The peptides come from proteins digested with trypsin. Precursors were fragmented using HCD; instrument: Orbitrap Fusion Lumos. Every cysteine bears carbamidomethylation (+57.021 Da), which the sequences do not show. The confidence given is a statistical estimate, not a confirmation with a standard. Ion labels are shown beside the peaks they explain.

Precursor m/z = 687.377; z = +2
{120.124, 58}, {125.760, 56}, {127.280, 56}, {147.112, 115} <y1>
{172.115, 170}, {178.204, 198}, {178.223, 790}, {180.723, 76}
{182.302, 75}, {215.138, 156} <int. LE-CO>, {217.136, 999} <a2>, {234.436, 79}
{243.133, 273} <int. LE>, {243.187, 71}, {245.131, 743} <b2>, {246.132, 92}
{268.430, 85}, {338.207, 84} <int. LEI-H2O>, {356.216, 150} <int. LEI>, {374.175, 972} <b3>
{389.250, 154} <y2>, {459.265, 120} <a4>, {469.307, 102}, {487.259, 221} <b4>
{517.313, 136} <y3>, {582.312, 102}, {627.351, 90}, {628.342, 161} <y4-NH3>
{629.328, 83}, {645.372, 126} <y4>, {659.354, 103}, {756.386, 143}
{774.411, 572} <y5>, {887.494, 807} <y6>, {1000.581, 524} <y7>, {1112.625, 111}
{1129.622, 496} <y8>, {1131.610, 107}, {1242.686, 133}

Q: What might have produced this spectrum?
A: MLEILEQQK[+114.0429]K
Probability correct: 95%

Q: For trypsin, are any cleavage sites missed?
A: None were missed.